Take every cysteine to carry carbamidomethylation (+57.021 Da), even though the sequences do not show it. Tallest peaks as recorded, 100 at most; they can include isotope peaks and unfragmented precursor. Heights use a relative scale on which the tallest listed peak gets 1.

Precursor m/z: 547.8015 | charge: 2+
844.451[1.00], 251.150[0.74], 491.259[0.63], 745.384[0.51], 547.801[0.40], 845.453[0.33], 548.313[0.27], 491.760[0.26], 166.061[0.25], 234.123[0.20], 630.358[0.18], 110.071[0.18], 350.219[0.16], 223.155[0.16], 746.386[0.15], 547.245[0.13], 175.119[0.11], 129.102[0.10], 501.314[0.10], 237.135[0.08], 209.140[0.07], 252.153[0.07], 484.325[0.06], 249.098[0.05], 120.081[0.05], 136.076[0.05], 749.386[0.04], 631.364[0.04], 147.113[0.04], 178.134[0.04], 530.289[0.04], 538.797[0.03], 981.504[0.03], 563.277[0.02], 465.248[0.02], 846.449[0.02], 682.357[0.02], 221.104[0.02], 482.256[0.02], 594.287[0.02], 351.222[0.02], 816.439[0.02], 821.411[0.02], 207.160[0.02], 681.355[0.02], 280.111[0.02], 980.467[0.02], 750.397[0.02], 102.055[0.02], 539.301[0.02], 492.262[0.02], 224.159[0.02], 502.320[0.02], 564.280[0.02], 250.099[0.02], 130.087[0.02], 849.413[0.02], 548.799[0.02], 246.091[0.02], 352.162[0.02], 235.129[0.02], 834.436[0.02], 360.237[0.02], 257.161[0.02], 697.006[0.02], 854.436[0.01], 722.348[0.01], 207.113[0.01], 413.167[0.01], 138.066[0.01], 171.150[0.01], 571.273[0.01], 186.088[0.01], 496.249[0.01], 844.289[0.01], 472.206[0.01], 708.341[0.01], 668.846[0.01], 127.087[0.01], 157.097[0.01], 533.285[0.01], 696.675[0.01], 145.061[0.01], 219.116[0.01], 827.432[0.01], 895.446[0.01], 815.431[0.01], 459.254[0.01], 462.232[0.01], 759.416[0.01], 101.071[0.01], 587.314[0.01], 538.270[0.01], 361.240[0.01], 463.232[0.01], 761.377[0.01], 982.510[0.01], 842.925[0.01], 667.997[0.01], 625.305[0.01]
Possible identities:
#1 LHVDEGAVVR (confidence 0.99)
PTMs: none | Elemental formula: C47H79N15O15 | Error: +0.4 ppm | Intensity explained: 73% | Bonds covered: 8 of 9 | Observed mass: 1093.588 Da | Residues the ladder does not order: G6-A7
Ion assignments: 102.055 imm E, 110.071 imm H, 175.119 y_1+, 209.140 HV-CO internal, 223.155 a_2+, 224.159 a_2+ 13C, 237.135 HV internal, 251.150 b_2+, 252.153 b_2+ 13C, 257.161 y_2-NH3+, 350.219 b_3+, 351.222 b_3+ 13C, 352.162 HVD internal, 465.248 b_4+, 482.256 y_9-H2O++, 491.259 y_9++, 491.760 y_9++ 13C, 492.262 y_9++ 13C2, 501.314 y_5+, 502.320 y_5+ 13C, 538.797 parent-H2O++, 539.301 parent-H2O++ 13C, 547.801 parent++, 594.287 b_5+, 630.358 y_6+, 631.364 y_6+ 13C, 722.348 b_7+, 745.384 y_7+, 746.386 y_7+ 13C, 821.411 b_8+, 827.432 y_8-NH3+, 844.451 y_8+, 845.453 y_8+ 13C, 846.449 y_8+ 13C2, 981.504 y_9+, 982.510 y_9+ 13C

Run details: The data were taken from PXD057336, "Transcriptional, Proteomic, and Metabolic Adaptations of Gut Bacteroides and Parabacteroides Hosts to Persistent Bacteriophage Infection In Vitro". enzyme=trypsin. Mass spectrometer: Orbitrap Exploris 480. Fragmentation method: HCD.